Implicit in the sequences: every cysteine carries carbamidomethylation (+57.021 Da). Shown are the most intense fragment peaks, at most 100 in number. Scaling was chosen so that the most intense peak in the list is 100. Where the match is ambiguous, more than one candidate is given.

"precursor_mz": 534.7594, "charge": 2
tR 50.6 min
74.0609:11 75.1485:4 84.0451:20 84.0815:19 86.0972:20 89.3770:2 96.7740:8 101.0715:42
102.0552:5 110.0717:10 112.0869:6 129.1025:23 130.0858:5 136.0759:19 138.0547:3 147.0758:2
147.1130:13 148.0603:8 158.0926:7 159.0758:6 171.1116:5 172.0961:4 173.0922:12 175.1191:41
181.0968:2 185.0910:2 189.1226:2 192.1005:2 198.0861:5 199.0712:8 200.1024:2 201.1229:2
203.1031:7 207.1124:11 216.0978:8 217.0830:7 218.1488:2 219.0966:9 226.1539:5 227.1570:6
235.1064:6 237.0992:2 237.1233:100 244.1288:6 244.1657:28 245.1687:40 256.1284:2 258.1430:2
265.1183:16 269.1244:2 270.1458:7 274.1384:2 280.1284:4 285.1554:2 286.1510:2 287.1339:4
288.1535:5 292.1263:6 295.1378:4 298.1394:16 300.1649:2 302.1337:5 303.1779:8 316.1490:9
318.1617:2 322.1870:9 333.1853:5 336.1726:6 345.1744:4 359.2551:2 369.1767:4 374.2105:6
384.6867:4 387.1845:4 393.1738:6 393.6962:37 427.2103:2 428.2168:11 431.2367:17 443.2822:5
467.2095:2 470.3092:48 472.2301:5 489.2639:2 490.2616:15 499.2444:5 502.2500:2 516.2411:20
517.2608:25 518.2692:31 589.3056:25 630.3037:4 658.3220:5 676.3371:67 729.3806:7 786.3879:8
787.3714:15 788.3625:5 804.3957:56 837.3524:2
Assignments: 237.1233 = a2, 676.3371 = y8, 804.3957 = y9, 101.0715 = imm Q, 175.1191 = y1, 393.6962 = y9-18(2+), 518.2692 = y6, 589.3056 = y7, 84.0451 = imm Q-17, 136.0759 = imm Y, 431.2367 = y5, 265.1183 = b2, 787.3714 = y9-17, 74.0609 = a1, 216.0978 = internal QS, 303.1779 = y3, 786.3879 = y9-18, 158.0926 = y1-17, 112.0869 = imm R-17, 374.2105 = y4, 393.1738 = b3, 159.0758 = internal SA, 198.0861 = internal QS-18, 658.3220 = y8-18, 287.1339 = internal QSA, 269.1244 = internal QSA-18, 286.1510 = y3-17, 200.1024 = internal AGA
Top candidate: TYQSASGAGAR [almost certain, 99%]
Mods: none; Chemical formula: C43H69N15O17; Explained intensity: 51%; Specificity: one end was not made by the enzyme; Order not fixed by the main ion series: T1-Y2, G9-A10

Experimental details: The sample: organism: Synechococcus; treatment: cyanophage infection. Enzyme used for proteolysis: trypsin. Fragmentation: HCD; instrument: Q Exactive.